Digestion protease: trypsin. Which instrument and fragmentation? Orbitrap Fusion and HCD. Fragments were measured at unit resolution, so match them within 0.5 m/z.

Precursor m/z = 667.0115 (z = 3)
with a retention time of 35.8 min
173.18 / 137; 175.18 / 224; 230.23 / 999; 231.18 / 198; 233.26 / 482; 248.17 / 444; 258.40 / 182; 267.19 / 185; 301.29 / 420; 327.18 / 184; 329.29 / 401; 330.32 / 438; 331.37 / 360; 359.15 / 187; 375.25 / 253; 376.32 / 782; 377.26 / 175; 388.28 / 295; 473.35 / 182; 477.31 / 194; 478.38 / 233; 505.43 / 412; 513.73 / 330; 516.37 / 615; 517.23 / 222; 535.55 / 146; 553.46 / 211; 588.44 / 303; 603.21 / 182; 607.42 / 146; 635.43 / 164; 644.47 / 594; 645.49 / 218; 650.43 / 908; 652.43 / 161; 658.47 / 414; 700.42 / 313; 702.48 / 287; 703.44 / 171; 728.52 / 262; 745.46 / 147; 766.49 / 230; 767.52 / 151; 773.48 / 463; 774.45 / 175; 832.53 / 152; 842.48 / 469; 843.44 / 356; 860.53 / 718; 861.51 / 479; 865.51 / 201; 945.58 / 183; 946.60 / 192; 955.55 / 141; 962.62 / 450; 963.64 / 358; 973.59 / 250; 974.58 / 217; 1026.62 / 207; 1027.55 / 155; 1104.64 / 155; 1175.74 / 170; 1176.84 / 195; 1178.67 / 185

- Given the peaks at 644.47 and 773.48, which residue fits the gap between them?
  Subtraction gives 129.01, which matches the residue mass of glutamate (E) (129.04).

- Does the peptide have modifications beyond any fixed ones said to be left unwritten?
  Yes. Modification(s): a TMT 6/10/11-plex tag on the N-terminus, oxidation on M11 and a TMT 6/10/11-plex tag on K13.

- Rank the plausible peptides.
  [TMT6plex]-SAQQESLPYNM[Oxidation]EK[TMT6plex]
Match probability: 99%

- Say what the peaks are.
  376.32  y1
377.26  y1 iso1
388.28  b2
478.38  b7-H2O^2
505.43  y2
513.73  y6^2
516.37  b3
517.23  b3 iso1
635.43  y3-NH3
644.47  b4
645.49  b4 iso1
652.43  y3
745.46  a5
766.49  y4
773.48  b5
774.45  b5 iso1
860.53  b6
861.51  b6 iso1
955.55  b7-H2O
973.59  b7
1026.62  y6
1027.55  y6 iso1

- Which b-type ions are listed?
  b2, b3, b4, b5, b6 and b7.

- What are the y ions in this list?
  y1, y2, y3, y4 and y6.

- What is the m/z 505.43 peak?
  Identity of m/z 505.43: y2 - the last 2 residues (EK), charge 1+.

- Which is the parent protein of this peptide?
  Transport and Golgi organization protein 1 homolog (MIA3, Q5JRA6), residues 961 to 973.